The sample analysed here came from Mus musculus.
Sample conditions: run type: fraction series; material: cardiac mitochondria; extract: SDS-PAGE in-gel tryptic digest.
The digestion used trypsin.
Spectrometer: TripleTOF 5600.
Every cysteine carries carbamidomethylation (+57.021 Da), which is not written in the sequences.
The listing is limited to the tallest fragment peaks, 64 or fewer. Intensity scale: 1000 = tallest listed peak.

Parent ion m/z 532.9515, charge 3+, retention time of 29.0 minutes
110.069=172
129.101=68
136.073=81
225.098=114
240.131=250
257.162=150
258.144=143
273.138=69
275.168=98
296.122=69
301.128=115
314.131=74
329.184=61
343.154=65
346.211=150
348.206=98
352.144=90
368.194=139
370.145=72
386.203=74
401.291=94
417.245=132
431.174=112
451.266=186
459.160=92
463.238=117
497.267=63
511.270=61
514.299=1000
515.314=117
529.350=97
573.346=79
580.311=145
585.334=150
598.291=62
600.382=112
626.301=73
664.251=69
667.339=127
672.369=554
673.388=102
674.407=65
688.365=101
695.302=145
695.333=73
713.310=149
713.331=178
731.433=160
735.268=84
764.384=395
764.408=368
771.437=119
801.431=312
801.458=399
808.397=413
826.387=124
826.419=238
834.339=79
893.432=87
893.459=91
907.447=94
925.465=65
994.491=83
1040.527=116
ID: DPLHYSIVSAPAAQK, near certain, 99%
Modifications: none
Calculated monoisotopic mass: 1595.8308 Da
Precursor mass error: +1.2 ppm
Protein: D-glutamate cyclase, mitochondrial (Dglucy, Q8BH86)
Location: 281-295
Measured neutral mass: 1595.833 Da
Marked peaks: {"y2 +QK": 275.168, "y3 +A": 346.211, "y4 +A": 417.245, "y5 +P": 514.299, "y6 +A": 585.334, "y7 +S": 672.369, "y8 +V": 771.437, "b4": 463.238, "b5 +Y": 626.301, "b6 +S": 713.331, "b7 +I": 826.419, "b8 +V": 925.465, "y2-18": 257.162, "y2-17": 258.144, "y3-17": 329.184, "y5-17": 497.267, "b6-18": 695.302, "b7-18": 808.397, "b9-18": 994.491, "internal HY": 301.128, "internal PLH": 348.206, "internal PAAQ": 368.194, "internal PLHY": 511.270, "immonium H": 110.069}